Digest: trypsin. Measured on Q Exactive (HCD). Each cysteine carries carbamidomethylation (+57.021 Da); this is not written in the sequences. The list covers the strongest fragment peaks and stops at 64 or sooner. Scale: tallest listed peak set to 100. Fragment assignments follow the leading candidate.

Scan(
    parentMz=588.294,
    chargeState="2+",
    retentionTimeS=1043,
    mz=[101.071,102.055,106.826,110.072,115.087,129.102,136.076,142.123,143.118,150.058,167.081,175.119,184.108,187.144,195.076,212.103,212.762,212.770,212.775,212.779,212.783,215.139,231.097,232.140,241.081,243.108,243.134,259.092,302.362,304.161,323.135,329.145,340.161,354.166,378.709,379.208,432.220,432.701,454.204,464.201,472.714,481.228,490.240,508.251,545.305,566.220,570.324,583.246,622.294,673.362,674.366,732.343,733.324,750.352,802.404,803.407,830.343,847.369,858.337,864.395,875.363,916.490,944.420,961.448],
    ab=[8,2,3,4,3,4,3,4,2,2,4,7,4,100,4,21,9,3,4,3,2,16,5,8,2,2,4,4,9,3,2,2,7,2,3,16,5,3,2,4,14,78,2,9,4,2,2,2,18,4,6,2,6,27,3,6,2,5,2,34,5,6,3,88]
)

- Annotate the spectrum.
  y1+ +R at 175.119, y2+ +G at 232.140, y3+ +F at 379.208, y4+ +E at 508.251, y5+ +N at 622.294, y6+ +Q at 750.352, y7+ +N at 864.395, y7++ at 432.701, y8+ +P at 961.448, y8++ at 481.228, b2+ +TI at 215.139, y4-H2O+ at 490.240, y6-H2O+ at 732.343, y6-NH3+ at 733.324, y7-NH3+ at 847.369, y8-NH3+ at 944.420, y8-NH3++ at 472.714, a2+ at 187.144, int. PN-CO at 184.108, int. PN at 212.103, int. NQ at 243.108, int. PNQ at 340.161, int. PNQN at 454.204, int. PNQNE at 583.246, Imm-Q at 101.071, Imm-E at 102.055

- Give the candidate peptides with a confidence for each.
  TIPNQNEFGR
Assignment confidence: confident
Lower-ranked matches: none close